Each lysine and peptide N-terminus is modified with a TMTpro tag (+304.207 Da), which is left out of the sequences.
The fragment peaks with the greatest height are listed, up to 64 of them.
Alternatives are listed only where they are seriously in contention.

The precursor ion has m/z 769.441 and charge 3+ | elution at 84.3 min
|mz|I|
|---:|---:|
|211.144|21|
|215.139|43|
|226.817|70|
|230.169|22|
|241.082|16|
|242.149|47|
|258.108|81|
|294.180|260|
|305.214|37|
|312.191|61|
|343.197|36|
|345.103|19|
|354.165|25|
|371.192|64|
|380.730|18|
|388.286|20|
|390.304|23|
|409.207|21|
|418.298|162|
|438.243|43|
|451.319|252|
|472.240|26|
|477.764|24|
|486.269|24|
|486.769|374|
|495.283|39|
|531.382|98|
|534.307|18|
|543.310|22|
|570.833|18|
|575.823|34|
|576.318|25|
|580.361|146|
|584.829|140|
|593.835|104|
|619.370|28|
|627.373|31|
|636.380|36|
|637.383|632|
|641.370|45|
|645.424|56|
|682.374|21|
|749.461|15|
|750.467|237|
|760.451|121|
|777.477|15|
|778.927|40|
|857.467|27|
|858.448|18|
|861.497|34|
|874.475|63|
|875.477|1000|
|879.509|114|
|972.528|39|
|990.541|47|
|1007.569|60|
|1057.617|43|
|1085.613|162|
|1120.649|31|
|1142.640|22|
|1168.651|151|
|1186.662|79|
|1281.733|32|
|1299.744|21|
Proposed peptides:
1. ILNDDPLTLQEIGEK (near certain)
Modifications: only the fixed ones
Chemical formula: C90[13C]14H174N20[15N]4O33
Explained intensity: 77%
From protein: RNA polymerase sigma factor (rp32, Q6MI57)
Location: 330-344
Precursor neutral mass: 2305.301 Da
Ion assignments: 875.477 = b5, 637.383 = y3, 294.180 = internal PLT-H2O, 451.319 = y1, 750.467 = y4, 1085.613 = b7, 418.298 = b1, 1168.651 = b8-H2O, 580.361 = y2, 760.451 = b4, 879.509 = y5, 531.382 = b2, 258.108 = internal QE, 1186.662 = b8, 371.192 = internal LQE, 312.191 = internal PLT, 1007.569 = y6, 645.424 = b3, 990.541 = y6-NH3, 242.149 = internal LQ, 1057.617 = a7, 215.139 = internal LT, 972.528 = b6, 495.283 = y6-H2O++, 305.214 = tag ion, 343.197 = internal TLQ, 861.497 = y5-H2O, 1281.733 = b9-H2O, 1120.649 = y7, 619.370 = y3-H2O, 857.467 = b5-H2O, 472.240 = internal TLQE, 390.304 = a1, 211.144 = internal PL, 1299.744 = b9, 682.374 = internal PLTLQE, 345.103 = internal NDD, 858.448 = b5-NH3

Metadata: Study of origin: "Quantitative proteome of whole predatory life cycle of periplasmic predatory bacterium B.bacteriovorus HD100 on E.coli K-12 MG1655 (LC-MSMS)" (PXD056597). Sample from Bdellovibrio bacteriovorus HD100. Experimental condition: strain: HD100 and K-12 MG1655; material: cell pellet; genotype: wild type; medium: Ca/HEPES buffer. Protease for the digest: trypsin. The mass spectrometer was Orbitrap Fusion Lumos.